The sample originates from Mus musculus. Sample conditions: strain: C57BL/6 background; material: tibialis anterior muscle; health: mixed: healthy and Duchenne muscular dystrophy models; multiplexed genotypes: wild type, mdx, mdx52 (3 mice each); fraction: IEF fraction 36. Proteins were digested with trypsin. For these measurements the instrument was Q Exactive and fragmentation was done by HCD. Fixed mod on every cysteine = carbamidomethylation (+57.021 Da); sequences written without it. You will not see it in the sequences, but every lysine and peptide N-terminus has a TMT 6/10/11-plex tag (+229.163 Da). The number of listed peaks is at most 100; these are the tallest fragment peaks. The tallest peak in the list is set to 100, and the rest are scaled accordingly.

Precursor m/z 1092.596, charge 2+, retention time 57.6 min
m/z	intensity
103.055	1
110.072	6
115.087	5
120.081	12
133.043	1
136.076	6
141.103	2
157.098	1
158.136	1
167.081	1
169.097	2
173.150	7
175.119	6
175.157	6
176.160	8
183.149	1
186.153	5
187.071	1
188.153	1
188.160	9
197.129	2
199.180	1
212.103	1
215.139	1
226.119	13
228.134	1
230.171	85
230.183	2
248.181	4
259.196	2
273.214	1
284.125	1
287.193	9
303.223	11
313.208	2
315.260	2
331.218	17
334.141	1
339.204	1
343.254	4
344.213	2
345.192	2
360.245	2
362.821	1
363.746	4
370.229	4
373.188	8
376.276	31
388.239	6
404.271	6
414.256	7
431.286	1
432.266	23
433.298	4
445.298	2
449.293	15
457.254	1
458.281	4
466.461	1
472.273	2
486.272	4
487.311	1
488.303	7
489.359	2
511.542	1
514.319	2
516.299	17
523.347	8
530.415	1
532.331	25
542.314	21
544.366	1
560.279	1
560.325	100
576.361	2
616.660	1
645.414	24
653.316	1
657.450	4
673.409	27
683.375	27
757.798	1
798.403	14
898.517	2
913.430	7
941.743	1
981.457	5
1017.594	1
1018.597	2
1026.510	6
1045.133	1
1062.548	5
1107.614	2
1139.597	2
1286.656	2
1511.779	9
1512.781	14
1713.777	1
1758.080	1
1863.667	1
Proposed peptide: TTQIPQFLLDDCFK - confident
Elemental formula: C94[13C]8H160N20[15N]2O28S
Calculated monoisotopic mass: 2183.1702 Da
Organism: Mus musculus
Residues whose order the peaks leave open: P5-Q6
Matched peaks:
- 120.081: Imm-F
- 133.043: Imm-C(cam)
- 226.119: int. PQ
- 230.171: intact tag
- 303.223: a1
- 331.218: b1
- 339.204: int. QIP
- 373.188: int. PQF
- 376.276: y1
- 404.271: a2
- 414.256: b2-H2O
- 432.266: b2
- 486.272: int. IPQF
- 523.347: y2
- 532.331: a3
- 542.314: b3-H2O
- 560.325: b3
- 645.414: a4
- 673.409: b4
- 683.375: y3
- 798.403: y4
- 898.517: b6
- 913.430: y5
- 1026.510: y6
- 1139.597: y7
- 1286.656: y8
- 1511.779: y10
- 1512.781: y10 M+1